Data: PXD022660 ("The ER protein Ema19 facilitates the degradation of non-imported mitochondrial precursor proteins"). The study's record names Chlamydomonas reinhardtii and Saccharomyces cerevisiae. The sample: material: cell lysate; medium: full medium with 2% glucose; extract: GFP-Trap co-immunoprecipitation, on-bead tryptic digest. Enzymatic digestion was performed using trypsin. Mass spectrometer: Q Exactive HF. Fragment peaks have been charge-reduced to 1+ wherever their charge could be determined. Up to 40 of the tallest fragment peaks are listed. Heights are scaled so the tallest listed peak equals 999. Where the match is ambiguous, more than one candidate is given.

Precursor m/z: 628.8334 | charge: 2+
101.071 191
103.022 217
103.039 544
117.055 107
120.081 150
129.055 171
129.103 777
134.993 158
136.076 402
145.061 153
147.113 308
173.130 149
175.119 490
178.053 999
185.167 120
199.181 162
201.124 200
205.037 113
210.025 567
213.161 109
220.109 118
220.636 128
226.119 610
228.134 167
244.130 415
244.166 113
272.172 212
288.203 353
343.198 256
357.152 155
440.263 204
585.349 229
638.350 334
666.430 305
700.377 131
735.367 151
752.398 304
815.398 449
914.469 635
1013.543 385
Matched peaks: 101.07 imm. Q | 145.06 b1 | 175.12 y1 | 226.12 b2-H2O | 244.13 b2 | 272.17 y2 | 343.20 b3 | 440.26 y4-NH3 | 585.35 y5 | 700.38 y6 | 815.40 y7 | 914.47 y8 | 1013.54 y9
Potential peptides: {"(+43.01)-TVVVDDQGKPR": "85%", "something else": "15%"}
Chemical formula: C52H89N17O19 | Monoisotopic mass: 1255.6521 Da | Matched intensity: 37% | From protein: Pre-rRNA-processing protein PNO1 (PNO1, Q99216) | Residues: 70-80 | Measured neutral mass: 1255.652 Da